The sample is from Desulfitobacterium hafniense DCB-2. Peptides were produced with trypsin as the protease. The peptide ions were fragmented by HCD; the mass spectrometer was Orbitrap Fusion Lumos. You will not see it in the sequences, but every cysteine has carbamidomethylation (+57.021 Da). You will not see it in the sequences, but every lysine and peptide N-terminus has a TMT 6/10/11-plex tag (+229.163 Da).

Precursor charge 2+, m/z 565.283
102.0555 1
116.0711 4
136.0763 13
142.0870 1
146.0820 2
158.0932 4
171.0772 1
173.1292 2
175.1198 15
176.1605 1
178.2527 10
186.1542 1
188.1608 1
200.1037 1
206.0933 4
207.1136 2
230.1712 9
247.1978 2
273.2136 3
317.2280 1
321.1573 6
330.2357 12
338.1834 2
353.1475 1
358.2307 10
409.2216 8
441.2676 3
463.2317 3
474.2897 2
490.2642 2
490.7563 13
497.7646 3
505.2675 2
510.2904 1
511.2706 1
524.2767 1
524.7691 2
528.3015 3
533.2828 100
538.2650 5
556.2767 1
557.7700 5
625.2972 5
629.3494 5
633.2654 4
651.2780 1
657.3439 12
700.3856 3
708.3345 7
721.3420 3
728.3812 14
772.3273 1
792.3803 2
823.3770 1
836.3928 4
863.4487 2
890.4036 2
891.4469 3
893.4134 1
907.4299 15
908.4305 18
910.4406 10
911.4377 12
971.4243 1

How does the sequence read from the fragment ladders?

From precursor m/z 565.283 and charge 2+, the neutral mass comes to 1128.551 Da.

y series | from C-terminus | start H2O + H+ (19.018):
y1 175.1198: +156.1020 = R
y2 338.1834: +163.0636 = Y
y3 409.2216: +71.0382 = A
y4 538.2650: +129.0434 = E
y5 625.2972: +87.0322 = S
y6 772.3273: +147.0301 = M(+15.99)
Going from the last y ion to the whole peptide (MH+): 357.23 = Q with the terminal +229.16

b series from the N-terminal end, starting value H+ (1.007):
b1 358.2307: +357.2234 = Q with the terminal +229.16
b2 505.2675: +147.0368 = M(+15.99)
b4 721.3420: +216.0745 = possibly D + T, or E + S
b5 792.3803: +71.0383 = A
From the last b ion to the whole peptide (MH+, less water): 319.17 = possibly R + Y

The match is QM[Oxidation]SEAYR (calculated mass 1128.544 Da).

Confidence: confident
What each peak is:
- 533.2828: precursor-CH4SO++
- 175.1198: y1
- 728.3812: b5-CH4SO
- 136.0763: immonium Y
- 657.3439: b4-CH4SO
- 330.2357: a1
- 358.2307: b1
- 230.1712: intact tag
- 409.2216: y3
- 708.3345: y6-CH4SO
- 321.1573: y2-NH3
- 538.2650: y4
- 625.2972: y5
- 158.0932: y1-NH3
- 721.3420: b4
- 528.3015: b3-CH4SO
- 891.4469: b6-CH4SO
- 441.2676: b2-CH4SO
- 792.3803: b5
- 505.2675: b2
- 338.1834: y2
- 102.0555: immonium E
- 556.2767: precursor-H2O++
- 772.3273: y6